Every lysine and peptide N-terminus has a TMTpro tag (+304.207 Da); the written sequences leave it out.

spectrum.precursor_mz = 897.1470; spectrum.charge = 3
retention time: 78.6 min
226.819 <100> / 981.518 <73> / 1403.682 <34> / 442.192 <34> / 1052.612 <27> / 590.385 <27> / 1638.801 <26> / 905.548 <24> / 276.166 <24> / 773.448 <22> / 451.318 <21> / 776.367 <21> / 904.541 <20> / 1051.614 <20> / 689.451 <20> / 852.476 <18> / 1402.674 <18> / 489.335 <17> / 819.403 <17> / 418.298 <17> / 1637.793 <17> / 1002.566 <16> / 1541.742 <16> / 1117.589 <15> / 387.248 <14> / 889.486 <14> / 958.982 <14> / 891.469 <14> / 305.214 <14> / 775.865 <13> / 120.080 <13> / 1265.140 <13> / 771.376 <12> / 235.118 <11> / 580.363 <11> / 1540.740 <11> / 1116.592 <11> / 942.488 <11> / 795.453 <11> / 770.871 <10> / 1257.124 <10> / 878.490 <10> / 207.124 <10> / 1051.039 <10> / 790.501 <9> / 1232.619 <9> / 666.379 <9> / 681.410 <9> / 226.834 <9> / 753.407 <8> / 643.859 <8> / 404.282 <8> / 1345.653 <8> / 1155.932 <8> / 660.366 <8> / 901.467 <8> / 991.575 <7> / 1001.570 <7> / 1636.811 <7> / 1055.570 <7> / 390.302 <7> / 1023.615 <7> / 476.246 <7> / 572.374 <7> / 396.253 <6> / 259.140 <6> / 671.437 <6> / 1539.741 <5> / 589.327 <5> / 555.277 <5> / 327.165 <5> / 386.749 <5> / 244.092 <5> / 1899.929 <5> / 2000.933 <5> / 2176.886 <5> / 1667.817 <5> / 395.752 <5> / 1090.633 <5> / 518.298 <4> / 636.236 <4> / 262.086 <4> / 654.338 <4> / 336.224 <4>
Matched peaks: {"451.318": "y1", "580.363": "y2", "681.410": "y3", "795.453": "y4", "942.488": "y5", "1055.570": "y6", "404.282": "b1", "666.379": "b3", "753.407": "b4", "852.476": "b5", "981.518": "b6", "878.490": "y5-CH4SO", "991.575": "y6-CH4SO", "891.469": "precursor-NH3+++", "120.080": "imm. F", "305.214": "intact tag"}
Candidate sequences:
1. VFDSVEPTQDIVIM[+15.9949]NTEK (prob. 0.99)
PTMs: oxidation on M14 | Calculated monoisotopic mass: 2688.4177 Da | Explained intensity: 22% | Bond coverage: 11 of 17 | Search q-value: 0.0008 | Taxon: Bdellovibrio bacteriovorus | Precursor neutral mass: 2688.419 Da
Likely also present: IATVTNFPHGNDDIDIALAETR/3 at m/z 896.47, with y2 276.166, y4 476.246, b2 489.335, y5 589.327, b3 590.385, y6 660.366, b4 689.451, y7 773.448, b5 790.501, b6 904.541, b7 1051.614, y10 1116.592, y12 1345.653, y13 1402.674, y14 1539.741

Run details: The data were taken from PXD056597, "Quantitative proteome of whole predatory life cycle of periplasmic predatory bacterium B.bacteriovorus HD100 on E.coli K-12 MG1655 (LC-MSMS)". organism=Bdellovibrio bacteriovorus HD100. Recorded for this sample: strain: HD100 and K-12 MG1655; material: cell pellet; genotype: wild type; medium: Ca/HEPES buffer. Digested with trypsin. Measured on Orbitrap Fusion Lumos.